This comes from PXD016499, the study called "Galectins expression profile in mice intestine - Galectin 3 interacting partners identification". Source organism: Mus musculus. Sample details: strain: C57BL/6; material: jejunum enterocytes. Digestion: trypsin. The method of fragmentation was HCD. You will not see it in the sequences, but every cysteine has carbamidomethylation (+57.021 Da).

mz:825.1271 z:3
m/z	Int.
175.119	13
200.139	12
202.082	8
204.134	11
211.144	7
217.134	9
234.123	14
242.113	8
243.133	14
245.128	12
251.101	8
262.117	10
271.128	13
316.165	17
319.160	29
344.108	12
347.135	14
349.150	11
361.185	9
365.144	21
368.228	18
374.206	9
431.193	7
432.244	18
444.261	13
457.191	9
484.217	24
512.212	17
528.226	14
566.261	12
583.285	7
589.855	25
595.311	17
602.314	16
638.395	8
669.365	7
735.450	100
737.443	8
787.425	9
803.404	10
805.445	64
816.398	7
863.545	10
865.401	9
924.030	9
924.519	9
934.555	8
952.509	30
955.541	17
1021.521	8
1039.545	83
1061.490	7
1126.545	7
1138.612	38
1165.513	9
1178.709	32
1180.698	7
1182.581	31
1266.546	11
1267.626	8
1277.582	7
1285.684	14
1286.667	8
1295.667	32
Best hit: unassigned